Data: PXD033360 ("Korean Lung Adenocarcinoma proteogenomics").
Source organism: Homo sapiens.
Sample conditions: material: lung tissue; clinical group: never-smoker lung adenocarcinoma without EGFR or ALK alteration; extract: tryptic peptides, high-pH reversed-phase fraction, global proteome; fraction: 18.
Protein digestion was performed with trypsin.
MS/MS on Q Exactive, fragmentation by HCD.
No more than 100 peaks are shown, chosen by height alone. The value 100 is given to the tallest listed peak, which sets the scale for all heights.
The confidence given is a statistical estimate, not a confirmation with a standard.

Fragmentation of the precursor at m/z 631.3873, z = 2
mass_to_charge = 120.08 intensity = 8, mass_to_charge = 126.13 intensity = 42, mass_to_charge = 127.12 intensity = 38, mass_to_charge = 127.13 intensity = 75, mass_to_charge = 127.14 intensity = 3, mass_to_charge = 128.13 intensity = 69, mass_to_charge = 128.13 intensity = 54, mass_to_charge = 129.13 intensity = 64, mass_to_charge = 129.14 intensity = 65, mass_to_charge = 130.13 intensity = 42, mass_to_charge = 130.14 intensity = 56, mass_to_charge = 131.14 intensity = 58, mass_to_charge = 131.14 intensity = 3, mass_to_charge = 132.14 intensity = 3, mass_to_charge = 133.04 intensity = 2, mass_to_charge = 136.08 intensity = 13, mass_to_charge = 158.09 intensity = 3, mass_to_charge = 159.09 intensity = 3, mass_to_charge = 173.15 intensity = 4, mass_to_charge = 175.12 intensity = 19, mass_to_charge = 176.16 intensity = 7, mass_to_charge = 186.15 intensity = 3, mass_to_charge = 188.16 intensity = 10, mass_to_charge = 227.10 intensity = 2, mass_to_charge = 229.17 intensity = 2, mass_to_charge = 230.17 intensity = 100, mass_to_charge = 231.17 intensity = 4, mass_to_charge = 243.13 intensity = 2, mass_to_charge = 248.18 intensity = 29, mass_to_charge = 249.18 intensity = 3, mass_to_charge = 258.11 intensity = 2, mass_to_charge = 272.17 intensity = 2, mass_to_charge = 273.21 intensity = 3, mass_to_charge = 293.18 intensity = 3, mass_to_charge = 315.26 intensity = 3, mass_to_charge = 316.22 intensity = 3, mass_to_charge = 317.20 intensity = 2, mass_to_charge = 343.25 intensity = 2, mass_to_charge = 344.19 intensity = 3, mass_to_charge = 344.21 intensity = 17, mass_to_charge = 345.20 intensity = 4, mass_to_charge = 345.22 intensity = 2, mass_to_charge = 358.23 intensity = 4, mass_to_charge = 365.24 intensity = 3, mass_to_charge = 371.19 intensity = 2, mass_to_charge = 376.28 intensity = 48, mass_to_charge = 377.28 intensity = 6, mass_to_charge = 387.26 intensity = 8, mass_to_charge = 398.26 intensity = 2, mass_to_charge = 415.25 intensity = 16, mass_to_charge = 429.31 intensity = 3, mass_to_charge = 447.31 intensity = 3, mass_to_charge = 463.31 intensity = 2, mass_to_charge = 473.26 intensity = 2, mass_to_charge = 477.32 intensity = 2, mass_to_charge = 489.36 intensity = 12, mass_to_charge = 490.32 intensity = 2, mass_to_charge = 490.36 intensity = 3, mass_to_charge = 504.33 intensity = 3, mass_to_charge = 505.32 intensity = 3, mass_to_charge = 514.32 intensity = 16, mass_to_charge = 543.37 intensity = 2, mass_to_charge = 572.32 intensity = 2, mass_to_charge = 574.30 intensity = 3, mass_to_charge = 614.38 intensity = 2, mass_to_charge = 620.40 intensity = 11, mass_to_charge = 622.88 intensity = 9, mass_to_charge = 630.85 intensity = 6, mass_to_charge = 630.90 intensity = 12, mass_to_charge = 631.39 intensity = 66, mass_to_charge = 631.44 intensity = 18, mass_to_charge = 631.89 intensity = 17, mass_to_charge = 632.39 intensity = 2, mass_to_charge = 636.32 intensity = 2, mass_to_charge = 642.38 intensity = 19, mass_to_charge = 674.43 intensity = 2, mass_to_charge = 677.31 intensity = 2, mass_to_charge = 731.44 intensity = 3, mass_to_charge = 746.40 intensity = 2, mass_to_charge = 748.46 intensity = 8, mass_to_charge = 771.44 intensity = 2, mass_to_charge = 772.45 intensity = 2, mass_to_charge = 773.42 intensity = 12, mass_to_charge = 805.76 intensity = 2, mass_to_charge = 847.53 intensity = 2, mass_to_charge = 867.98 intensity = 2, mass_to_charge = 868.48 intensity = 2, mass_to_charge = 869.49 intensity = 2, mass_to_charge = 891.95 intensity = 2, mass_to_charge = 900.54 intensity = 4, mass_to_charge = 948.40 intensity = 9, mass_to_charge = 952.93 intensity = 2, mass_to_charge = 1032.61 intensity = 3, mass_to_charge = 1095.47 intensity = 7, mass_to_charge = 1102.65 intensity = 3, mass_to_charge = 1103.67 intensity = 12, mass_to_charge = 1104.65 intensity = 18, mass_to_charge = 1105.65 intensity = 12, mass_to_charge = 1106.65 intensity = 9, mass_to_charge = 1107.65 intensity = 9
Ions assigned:
- 376.28: y1
- 489.36: y2
- 620.40: y3
- 748.46: y4
- 847.53: y5
- 344.21: b1
- 415.25: b2
- 514.32: b3
- 642.38: b4
- 773.42: b5
- 731.44: y4-NH3
- 316.22: a1
- 387.26: a2
- 614.38: a4
- 622.88: p-NH3(2+)
- 631.39: p(2+)
- 230.17: cleaved tag
- 126.13: tag reporter
- 127.12: tag reporter
- 127.13: tag reporter
- 127.14: tag reporter
- 128.13: tag reporter
- 128.13: tag reporter
- 129.13: tag reporter
- 129.14: tag reporter
- 130.13: tag reporter
- 130.14: tag reporter
- 131.14: tag reporter
- 131.14: tag reporter
- 132.14: tag reporter M+1
- 231.17: cleaved tag M+1
- 345.22: b1 M+1
- 377.28: y1 M+1
- 490.36: y2 M+1
- 631.89: p(2+) M+1
- 632.39: p(2+) M+2
Match: [+229.1629]-NAVQMLK[+229.1629] (0.99)
Formula: C50[13C]8H102N12[15N]2O14S
Calculated mass: 1260.7630 Da
Precursor mass error: -2.3 ppm
Share of listed intensity explained: 75%
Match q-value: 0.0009
From protein: 3'-5' RNA helicase YTHDC2 (YTHDC2, Q9H6S0)
Protein's organism: Homo sapiens